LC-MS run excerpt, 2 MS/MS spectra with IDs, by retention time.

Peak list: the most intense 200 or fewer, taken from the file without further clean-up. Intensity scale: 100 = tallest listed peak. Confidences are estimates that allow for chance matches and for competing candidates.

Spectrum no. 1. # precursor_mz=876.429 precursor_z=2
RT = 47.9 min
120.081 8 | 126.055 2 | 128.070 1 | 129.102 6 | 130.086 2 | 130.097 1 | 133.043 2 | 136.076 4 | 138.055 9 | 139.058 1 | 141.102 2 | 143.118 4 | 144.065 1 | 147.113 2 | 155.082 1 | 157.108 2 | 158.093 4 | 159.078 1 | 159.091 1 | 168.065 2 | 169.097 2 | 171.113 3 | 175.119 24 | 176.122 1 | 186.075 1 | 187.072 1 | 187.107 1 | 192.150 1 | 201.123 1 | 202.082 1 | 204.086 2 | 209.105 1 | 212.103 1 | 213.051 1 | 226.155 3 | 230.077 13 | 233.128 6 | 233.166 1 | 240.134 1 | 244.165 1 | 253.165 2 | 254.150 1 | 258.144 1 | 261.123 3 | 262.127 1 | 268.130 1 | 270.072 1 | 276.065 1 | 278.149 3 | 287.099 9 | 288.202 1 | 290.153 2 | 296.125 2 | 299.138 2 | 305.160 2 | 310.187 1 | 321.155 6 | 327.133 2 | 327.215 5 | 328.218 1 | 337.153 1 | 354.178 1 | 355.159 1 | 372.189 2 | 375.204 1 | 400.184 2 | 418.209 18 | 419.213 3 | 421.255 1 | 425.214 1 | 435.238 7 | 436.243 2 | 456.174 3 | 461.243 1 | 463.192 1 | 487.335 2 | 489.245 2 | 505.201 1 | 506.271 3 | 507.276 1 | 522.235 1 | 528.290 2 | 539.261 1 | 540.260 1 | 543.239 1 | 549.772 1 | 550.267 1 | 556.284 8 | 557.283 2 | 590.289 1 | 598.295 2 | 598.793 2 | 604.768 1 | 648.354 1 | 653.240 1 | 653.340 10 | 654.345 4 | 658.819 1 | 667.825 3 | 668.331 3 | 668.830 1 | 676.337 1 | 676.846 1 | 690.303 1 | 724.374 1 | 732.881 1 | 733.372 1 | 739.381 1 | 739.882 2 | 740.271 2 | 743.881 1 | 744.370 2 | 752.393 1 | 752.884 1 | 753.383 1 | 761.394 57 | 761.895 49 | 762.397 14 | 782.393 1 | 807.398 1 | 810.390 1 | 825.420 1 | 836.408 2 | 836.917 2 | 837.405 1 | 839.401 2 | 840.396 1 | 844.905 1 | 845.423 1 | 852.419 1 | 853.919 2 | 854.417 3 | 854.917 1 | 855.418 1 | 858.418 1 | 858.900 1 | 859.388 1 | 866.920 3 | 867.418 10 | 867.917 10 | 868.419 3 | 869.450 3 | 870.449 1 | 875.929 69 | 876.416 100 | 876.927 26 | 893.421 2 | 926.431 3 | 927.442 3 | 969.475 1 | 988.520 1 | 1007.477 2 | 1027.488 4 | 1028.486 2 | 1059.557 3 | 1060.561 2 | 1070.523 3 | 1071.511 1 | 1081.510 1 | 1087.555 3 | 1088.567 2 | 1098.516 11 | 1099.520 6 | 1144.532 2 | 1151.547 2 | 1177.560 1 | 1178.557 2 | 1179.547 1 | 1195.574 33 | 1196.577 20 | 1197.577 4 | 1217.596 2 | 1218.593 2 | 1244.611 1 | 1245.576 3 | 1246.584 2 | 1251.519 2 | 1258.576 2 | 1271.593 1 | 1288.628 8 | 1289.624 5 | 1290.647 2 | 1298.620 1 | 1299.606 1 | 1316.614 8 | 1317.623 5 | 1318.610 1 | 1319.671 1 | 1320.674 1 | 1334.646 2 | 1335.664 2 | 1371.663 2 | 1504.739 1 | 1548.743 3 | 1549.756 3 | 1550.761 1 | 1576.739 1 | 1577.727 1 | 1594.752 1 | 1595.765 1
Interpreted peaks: 875.929 (p 2+) | 761.394 (y14 2+) | 761.895 (y14 2+ isotope) | 1195.574 (y11) | 175.119 (y1) | 1196.577 (y11 isotope) | 418.209 (y3-NH3) | 762.397 (y14 2+ 2nd isotope) | 230.077 (b2) | 1098.516 (b11) | 867.418 (p-NH3 2+) | 867.917 (p-NH3 2+ isotope) | 653.340 (b6) | 287.099 (b3) | 120.081 (imm(F)) | 1316.614 (b13) | 1288.628 (a13) | 556.284 (b5) | 435.238 (y3) | 233.128 (int PY-CO) | 1099.520 (b11 isotope) | 321.155 (y2-NH3) | 1289.624 (a13 isotope) | 1317.623 (b13 isotope) | 327.215 (int GLR) | 136.076 (imm(Y)) | 1027.488 (y9) | 1197.577 (y11 2nd isotope) | 158.093 (y1-NH3) | 654.345 (b6 isotope) | 143.118 (int GL-CO) | 868.419 (p-NH3 2+ 2nd isotope) | 667.825 (y12-NH3 2+) | 419.213 (y3-NH3 isotope) | 926.431 (y8) | 261.123 (int PY) | 668.331 (y12-NH3 2+ isotope) | 171.113 (int GL) | 1245.576 (b12) | 1548.743 (a15) | 506.271 (y4) | 1070.523 (a11) | 866.920 (p-H2O 2+) | 1549.756 (a15 isotope) | 927.442 (y8 isotope) | 1028.486 (y9 isotope) | 489.245 (y4-NH3) | 557.283 (b5 isotope) | 598.295 (y11 2+) | 169.097 (int PA) | 839.401 (y7) | 1334.646 (y12-NH3) | 528.290 (a5) | 1178.557 (y11-NH3) | 157.108 (y1-H2O) | 1217.596 (a12) | 400.184 (b4) | 598.793 (y11 2+ isotope) | 1218.593 (a12 isotope) | 141.102 (int PA-CO) | 436.243 (y3 isotope) | 1246.584 (b12 isotope) | 372.189 (a4) | 1177.560 (y11-H2O) | 539.261 (b5-NH3) | 202.082 (a2) | 752.393 (y14-H2O 2+) | 1576.739 (b15) | 668.830 (y12-NH3 2+ 2nd isotope) | 825.420 (b8) | 676.337 (y12 2+) | 752.884 (y14-NH3 2+) | 543.239 (int PATSGE) | 507.276 (y4 isotope) | 732.881 (y13 2+) | 1504.739 (y14-NH3) | 1298.620 (b13-H2O) | 270.072 (b3-NH3) | 1299.606 (b13-NH3) | 724.374 (b7) | 969.475 (b10) | 176.122 (y1 isotope) | 213.051 (b2-NH3) | 753.383 (y14-NH3 2+ isotope) | 1550.761 (a15 2nd isotope) | 328.218 (int GLR isotope) | 540.260 (b5-NH3 isotope) | 810.390 (y15-NH3 2+) | 187.072 (int GE) | 262.127 (int PY isotope) | 159.078 (int GE-CO) | 658.819 (b13 2+)
Hits:
- NDGLRPATSGEFAPYR via the M+1 peak - 0.99
Elemental formula: C76H115N23O25; Bonds covered: 13 of 15; From protein: Antigen, putative (TDE_2242, Q73KH6); Species: Treponema denticola

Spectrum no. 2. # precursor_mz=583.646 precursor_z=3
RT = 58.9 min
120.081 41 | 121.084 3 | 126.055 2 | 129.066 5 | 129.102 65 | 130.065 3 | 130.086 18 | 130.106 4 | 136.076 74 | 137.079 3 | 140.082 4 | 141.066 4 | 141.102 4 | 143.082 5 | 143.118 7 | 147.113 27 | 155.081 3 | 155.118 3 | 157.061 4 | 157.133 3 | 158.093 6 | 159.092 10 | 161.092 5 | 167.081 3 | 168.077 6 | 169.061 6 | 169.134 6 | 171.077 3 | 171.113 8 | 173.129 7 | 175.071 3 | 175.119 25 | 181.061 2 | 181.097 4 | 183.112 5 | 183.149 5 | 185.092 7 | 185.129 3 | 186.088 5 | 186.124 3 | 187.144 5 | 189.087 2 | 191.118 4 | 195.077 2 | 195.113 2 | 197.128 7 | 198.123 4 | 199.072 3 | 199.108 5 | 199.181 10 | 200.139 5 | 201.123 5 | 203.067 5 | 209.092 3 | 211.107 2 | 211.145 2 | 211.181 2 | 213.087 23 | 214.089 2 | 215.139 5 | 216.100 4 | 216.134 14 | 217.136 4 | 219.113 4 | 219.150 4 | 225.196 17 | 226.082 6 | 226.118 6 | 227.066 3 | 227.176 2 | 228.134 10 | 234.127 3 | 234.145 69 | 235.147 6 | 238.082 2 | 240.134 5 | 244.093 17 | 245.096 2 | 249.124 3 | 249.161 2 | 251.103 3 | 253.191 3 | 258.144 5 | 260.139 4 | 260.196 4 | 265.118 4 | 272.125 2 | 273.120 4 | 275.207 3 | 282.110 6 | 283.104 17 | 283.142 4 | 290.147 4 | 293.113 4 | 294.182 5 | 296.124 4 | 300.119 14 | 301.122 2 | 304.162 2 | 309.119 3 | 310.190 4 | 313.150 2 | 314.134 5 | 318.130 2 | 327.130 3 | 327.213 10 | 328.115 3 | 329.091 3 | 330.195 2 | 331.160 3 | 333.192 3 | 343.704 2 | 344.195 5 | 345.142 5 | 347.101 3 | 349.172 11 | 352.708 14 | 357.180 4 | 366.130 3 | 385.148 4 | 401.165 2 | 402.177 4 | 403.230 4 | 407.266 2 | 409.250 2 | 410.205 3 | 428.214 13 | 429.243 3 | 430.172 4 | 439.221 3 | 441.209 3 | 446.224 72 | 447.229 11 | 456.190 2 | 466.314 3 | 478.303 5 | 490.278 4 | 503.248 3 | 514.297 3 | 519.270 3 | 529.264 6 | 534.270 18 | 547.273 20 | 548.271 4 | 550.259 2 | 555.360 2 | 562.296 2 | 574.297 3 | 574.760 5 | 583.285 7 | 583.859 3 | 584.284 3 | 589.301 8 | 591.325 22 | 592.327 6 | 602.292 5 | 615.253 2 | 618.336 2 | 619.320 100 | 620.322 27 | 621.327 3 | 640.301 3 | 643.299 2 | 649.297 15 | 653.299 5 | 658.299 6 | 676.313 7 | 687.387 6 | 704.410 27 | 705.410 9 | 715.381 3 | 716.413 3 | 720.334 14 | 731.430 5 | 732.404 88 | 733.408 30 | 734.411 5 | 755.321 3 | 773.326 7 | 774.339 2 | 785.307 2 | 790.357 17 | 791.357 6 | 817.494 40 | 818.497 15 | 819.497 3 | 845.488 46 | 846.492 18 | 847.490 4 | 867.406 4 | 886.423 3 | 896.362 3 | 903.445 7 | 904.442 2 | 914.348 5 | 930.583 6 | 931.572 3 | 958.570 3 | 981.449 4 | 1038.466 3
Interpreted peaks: 619.320 (b5) | 732.404 (b6) | 136.076 (imm(Y)) | 446.224 (y4) | 234.145 (y2) | 129.102 (y1-H2O) | 845.488 (b7) | 817.494 (a7) | 733.408 (b6 isotope) | 147.113 (y1) | 620.322 (b5 isotope) | 704.410 (a6) | 213.087 (int PD) | 591.325 (a5) | 547.273 (y5) | 130.086 (y1-NH3) | 846.492 (b7 isotope) | 790.357 (y7) | 244.093 (int NE) | 818.497 (a7 isotope) | 300.119 (int PDS) | 216.134 (y2-H2O) | 428.214 (y4-H2O) | 447.229 (y4 isotope) | 349.172 (y3) | 327.213 (b3) | 228.134 (int IN) | 199.181 (int II-CO) | 705.410 (a6 isotope) | 171.113 (b2) | 143.118 (a2) | 676.313 (y6) | 773.326 (y7-NH3) | 185.092 (int PD-CO) | 903.445 (y8) | 226.082 (int NE-H2O) | 529.264 (y5-H2O) | 592.327 (a5 isotope) | 791.357 (y7 isotope) | 235.147 (y2 isotope) | 930.583 (a8) | 658.299 (y6-H2O) | 282.110 (int PDS-H2O) | 734.411 (b6 2nd isotope) | 345.142 (int NET) | 314.134 (int TPD) | 199.108 (int TP) | 200.139 (int IN-CO) | 203.067 (int DS) | 602.292 (b5-NH3) | 181.097 (int TP-H2O) | 216.100 (int NE-CO) | 217.136 (y2-H2O isotope) | 548.271 (y5 isotope) | 357.180 (int INE) | 293.113 (int YE) | 296.124 (int TPD-H2O) | 847.490 (b7 2nd isotope) | 310.190 (b3-NH3) | 490.278 (b4) | 130.106 (y1-H2O isotope) | 265.118 (int YE-CO) | 327.130 (int NET-H2O) | 137.079 (imm(Y) isotope) | 958.570 (b8) | 715.381 (b6-NH3) | 331.160 (y3-H2O) | 819.497 (a7 2nd isotope) | 175.071 (int DS-CO) | 886.423 (y8-NH3) | 621.327 (b5 2nd isotope) | 214.089 (int PD isotope) | 904.442 (y8 isotope) | 227.176 (int II) | 301.122 (int PDS isotope) | 562.296 (int IRYE) | 401.165 (int TPDS) | 245.096 (int NE isotope)
Hits:
- GIRYEIIINETPDSK via the M+1 peak - 0.99
Elemental formula: C77H126N20O26; Bonds covered: 13 of 14; From protein: Lipoprotein (TDE_0732, Q73PR4); Species: Treponema denticola

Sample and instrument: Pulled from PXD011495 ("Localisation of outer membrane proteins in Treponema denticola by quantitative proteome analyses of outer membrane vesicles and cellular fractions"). The origin of the sample is Treponema denticola ATCC 35405. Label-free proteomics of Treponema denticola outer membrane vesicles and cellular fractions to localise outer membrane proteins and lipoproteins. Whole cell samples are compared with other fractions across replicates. Conditions of this sample: strain: ATCC 35405. enzyme=trypsin. Mass spectrometer used: Q Exactive.